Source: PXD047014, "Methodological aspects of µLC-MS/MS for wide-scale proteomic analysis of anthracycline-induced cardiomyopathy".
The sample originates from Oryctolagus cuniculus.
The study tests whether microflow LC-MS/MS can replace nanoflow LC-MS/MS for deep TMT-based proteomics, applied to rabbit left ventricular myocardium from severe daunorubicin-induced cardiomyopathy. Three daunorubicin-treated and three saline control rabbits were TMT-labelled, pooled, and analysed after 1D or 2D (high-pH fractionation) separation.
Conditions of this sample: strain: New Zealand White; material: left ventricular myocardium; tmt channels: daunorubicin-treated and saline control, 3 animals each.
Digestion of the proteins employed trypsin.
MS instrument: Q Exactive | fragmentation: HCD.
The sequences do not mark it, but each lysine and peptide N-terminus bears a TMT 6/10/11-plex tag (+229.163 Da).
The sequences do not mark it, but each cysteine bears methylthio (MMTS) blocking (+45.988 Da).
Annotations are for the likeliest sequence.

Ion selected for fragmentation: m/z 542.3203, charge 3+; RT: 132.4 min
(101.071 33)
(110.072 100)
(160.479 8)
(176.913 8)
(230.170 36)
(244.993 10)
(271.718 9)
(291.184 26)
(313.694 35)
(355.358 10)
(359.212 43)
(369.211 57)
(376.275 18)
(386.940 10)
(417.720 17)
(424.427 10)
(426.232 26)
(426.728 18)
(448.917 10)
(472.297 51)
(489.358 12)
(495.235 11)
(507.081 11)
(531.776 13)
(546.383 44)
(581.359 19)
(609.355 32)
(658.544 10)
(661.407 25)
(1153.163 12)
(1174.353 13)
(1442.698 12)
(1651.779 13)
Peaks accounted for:
mz,ion
110.07,imm H
369.21,b4(2+)
472.30,b2
546.38,y3
359.21,b1
230.17,intact tag
101.07,imm Q
609.36,b3
426.23,b5(2+)
661.41,y4
581.36,a3
376.28,y1
417.72,b5-NH3(2+)
531.78,b7-NH3(2+)
489.36,y2
Interpretation: ELHQNLDGLK, 99%
Matched intensity: 69%
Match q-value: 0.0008
Protein match: Laminin subunit alpha-2 (LAMA2, G1SX80)
Position in protein: 2061-2070
Protein's organism: Oryctolagus cuniculus
Order not fixed by the main ion series: none